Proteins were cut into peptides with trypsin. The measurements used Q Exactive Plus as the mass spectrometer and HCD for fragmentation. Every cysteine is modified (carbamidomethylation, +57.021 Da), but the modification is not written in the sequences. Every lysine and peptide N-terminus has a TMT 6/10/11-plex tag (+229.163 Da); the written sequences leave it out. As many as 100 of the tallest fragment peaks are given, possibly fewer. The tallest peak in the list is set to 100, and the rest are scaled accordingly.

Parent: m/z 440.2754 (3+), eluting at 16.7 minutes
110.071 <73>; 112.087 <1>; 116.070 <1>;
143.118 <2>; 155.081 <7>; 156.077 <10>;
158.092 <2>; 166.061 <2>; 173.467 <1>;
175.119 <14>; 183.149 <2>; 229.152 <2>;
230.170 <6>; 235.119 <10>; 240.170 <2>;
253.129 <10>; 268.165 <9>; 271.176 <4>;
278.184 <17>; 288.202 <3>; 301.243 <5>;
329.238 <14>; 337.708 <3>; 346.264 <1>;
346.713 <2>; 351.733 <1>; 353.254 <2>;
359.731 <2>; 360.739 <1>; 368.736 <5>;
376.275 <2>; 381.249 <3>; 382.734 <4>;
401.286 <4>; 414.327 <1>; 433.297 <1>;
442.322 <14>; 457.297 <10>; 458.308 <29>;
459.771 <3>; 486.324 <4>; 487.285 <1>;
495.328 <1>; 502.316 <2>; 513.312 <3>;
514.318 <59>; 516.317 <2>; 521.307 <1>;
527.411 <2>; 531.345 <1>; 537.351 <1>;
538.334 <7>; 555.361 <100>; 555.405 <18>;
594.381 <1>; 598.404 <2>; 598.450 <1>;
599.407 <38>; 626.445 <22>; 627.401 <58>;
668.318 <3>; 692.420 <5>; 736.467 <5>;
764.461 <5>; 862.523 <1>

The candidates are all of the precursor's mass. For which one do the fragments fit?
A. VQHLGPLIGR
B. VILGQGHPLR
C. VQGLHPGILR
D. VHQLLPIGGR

C, i.e. VQGLHPGILR. b and y ions with a match: 9 for A, 6 for B, 17 for C and 2 for D.

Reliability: very high
Fragment ions: 175.119 is y1; 288.202 is y2; 401.286 is y3; 458.308 is y4; 555.361 is y5; 278.184 is y5^2; 692.420 is y6; 346.713 is y6^2; 862.523 is y8; 329.238 is b1; 457.297 is b2; 514.318 is b3; 627.401 is b4; 764.461 is b5; 382.734 is b5^2; 459.771 is b7^2; 516.317 is b8^2; 158.092 is y1-NH3; 271.176 is y2-NH3; 538.334 is y5-NH3; 487.285 is y9-NH3^2; 301.243 is a1; 486.324 is a3; 599.407 is a4; 736.467 is a5; 155.081 is internal-PG; 235.119 is internal-HP; 268.165 is internal-PGI; 381.249 is internal-PGIL; 110.071 is immonium H; 112.087 is immonium R-NH3; 230.170 is whole tag